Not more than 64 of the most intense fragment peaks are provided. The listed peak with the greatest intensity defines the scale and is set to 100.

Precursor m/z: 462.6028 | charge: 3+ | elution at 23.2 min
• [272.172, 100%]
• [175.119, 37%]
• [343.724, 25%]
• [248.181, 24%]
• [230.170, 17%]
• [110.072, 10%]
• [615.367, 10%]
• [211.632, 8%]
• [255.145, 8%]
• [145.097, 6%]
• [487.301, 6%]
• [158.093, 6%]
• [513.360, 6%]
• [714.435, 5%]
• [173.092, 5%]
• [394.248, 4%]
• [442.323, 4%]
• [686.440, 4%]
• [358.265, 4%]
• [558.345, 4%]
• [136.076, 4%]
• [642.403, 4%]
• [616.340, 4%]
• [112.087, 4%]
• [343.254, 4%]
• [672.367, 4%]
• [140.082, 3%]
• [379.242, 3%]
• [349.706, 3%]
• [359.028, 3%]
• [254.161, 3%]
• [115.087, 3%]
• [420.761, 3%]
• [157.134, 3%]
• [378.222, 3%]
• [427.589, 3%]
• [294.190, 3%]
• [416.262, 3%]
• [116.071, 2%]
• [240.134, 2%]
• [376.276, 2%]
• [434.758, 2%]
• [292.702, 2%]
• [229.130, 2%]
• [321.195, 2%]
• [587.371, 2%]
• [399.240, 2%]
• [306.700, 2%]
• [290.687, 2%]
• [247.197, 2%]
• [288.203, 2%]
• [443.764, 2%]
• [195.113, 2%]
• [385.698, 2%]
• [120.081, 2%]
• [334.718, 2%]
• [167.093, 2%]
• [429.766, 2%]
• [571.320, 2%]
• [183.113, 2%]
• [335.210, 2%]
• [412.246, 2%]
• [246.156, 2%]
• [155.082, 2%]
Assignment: (tmt)-KEAGVTALDPR
Posterior probability: 0.65
Competing matches: K(tmt)EAGVTALDPR, 0.30
The site of the modification is ambiguous.
Neutral mass: 1384.787 Da
Marked peaks for the leading candidate:
• [272.172, 100%] (y2)
• [175.119, 37%] (y1)
• [343.724, 25%] (none)
• [248.181, 24%] (none)
• [230.170, 17%] (intact tag)
• [110.072, 10%] (none)
• [615.367, 10%] (b4)
• [211.632, 8%] (none)
• [255.145, 8%] (y2-NH3)
• [145.097, 6%] (int(TA-CO))
• [487.301, 6%] (none)
• [158.093, 6%] (y1-NH3)
• [513.360, 6%] (none)
• [714.435, 5%] (b5)
• [173.092, 5%] (int(TA))
• [394.248, 4%] (none)
• [442.323, 4%] (none)
• [686.440, 4%] (a5)
• [358.265, 4%] (b1)
• [558.345, 4%] (b3)
• [136.076, 4%] (none)
• [642.403, 4%] (none)
• [616.340, 4%] (none)
• [112.087, 4%] (imm. R-NH3)
• [343.254, 4%] (none)
• [672.367, 4%] (y6)
• [140.082, 3%] (none)
• [379.242, 3%] (none)
• [349.706, 3%] (none)
• [359.028, 3%] (none)
• [254.161, 3%] (y2-H2O)
• [115.087, 3%] (none)
• [420.761, 3%] (none)
• [157.134, 3%] (none)
• [378.222, 3%] (none)
• [427.589, 3%] (none)
• [294.190, 3%] (none)
• [416.262, 3%] (none)
• [116.071, 2%] (none)
• [240.134, 2%] (none)
• [376.276, 2%] (none)
• [434.758, 2%] (b7-H2O²⁺)
• [292.702, 2%] (none)
• [229.130, 2%] (none)
• [321.195, 2%] (none)
• [587.371, 2%] (a4)
• [399.240, 2%] (b6-H2O²⁺)
• [306.700, 2%] (none)
• [290.687, 2%] (none)
• [247.197, 2%] (none)
• [288.203, 2%] (none)
• [443.764, 2%] (b7²⁺)
• [195.113, 2%] (none)
• [385.698, 2%] (none)
• [120.081, 2%] (none)
• [334.718, 2%] (none)
• [167.093, 2%] (none)
• [429.766, 2%] (none)
• [571.320, 2%] (y5)
• [183.113, 2%] (none)
• [335.210, 2%] (none)
• [412.246, 2%] (none)
• [246.156, 2%] (none)
• [155.082, 2%] (int(TA-H2O))

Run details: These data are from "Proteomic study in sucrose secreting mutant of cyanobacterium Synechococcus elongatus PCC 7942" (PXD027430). The sample derives from Synechococcus elongatus PCC 7942 = FACHB-805. Sample details: strain: PCC 7942. Proteins were subjected to digestion with trypsin. Instrument for these spectra: Q Exactive HF.